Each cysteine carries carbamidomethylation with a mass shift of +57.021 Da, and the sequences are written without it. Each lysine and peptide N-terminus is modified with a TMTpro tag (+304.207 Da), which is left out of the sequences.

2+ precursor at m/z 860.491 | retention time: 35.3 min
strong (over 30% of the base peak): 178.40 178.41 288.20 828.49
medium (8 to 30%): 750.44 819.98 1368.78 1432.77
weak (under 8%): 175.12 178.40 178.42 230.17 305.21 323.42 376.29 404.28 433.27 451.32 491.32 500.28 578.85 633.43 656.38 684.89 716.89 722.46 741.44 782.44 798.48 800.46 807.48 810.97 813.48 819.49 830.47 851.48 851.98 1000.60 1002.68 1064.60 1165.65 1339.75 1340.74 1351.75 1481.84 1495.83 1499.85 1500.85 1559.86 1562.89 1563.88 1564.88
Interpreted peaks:
175.12,y1
288.20,y2
500.28,y4
656.38,y5
404.28,b1
491.32,b2
1064.60,b7
1432.77,b10
716.89,b10^2
1000.60,b7-64
1368.78,b10-64
376.29,a1
828.49,precursor-64^2
851.48,precursor-18^2
851.98,precursor-17^2
305.21,tag ion
Proposed sequence: VSM(ox)IALERPDLR
P(correct): 99%
Calculated mass: 1718.9674 Da | Share of listed intensity explained: 49% | Cleavages seen: 6 of 11 | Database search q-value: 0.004 | Protein match: 26S proteasome non-ATPase regulatory subunit 6 (PSMD6, Q15008) | Location: 226-237 | Organism: Homo sapiens | Observed mass: 1718.967 Da | Termini: one end was not made by the enzyme | Residues whose order the peaks leave open: M3-E7, P9-D10

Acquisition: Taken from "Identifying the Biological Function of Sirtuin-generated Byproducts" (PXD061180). Origin (species): Homo sapiens. Sample details: strain: HCT116; material: cell lysate; extract: soluble fraction after 48-58 °C heat gradient; multiplexed treatments: water control, O-acetyl-ADP-ribose, ADP-ribose, nicotinamide, NAD, AMP (1 mM each). The digestion used trypsin. These are HCD spectra acquired on Orbitrap Fusion Lumos.